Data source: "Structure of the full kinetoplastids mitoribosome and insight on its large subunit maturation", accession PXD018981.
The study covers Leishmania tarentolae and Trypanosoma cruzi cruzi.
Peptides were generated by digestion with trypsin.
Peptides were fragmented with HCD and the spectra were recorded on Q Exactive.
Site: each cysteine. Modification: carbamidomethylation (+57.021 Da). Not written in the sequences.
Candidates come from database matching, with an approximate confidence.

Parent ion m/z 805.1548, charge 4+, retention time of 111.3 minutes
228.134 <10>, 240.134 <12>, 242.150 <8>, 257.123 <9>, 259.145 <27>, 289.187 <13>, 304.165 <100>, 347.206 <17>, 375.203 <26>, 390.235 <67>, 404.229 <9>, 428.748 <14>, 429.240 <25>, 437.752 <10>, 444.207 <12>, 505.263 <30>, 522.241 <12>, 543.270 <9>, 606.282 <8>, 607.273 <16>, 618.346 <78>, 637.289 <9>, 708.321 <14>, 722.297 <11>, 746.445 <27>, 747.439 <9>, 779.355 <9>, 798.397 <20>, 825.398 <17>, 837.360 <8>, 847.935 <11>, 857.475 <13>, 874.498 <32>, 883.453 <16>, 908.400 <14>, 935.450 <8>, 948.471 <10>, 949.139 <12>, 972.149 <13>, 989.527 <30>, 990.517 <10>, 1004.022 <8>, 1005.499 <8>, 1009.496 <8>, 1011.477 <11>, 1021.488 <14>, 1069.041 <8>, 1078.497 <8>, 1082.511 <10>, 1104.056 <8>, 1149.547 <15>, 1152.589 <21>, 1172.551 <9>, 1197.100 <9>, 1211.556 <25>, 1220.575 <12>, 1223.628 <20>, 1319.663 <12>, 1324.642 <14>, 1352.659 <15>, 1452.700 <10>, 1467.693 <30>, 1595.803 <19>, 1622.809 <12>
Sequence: FGVAGQQHWAELQAVKDEAYDQKLDTAAK, high
Mods: none
Elemental formula: C143H217N39O46
Precursor mass error: +1.9 ppm
Cleavages seen: 21 of 28
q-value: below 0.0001
Source protein: Trichohyalin (LtaPh_2210000, A0A640KG94)
Organism: Leishmania tarentolae
Neutral mass: 3216.590 Da
Fragment assignments: 289.19 [y3], 390.24 [y4], 505.26 [y5], 618.35 [y6], 746.45 [y7], 874.50 [y8], 437.75 [y8++], 989.53 [y9], 1152.59 [y10], 1223.63 [y11], 1352.66 [y12], 1467.69 [y13], 1595.80 [y14], 798.40 [y14++], 847.94 [y15++], 883.45 [y16++], 1004.02 [y18++], 1104.06 [y20++], 1197.10 [y21++], 948.47 [y25+++], 972.15 [y26+++], 304.17 [b3], 375.20 [b4], 825.40 [b8], 1011.48 [b9], 1082.51 [b10], 1211.56 [b11], 606.28 [b11++], 1324.64 [b12], 1452.70 [b13], 1622.81 [b15], 1172.55 [b21++], 857.48 [y8-NH3], 428.75 [y8-H2O++], 429.24 [y8-NH3++], 347.21 [a4], 228.13 [internal-GVA], 242.15 [internal-LQ], 257.12 [internal-QQ], 444.21 [internal-KDEA]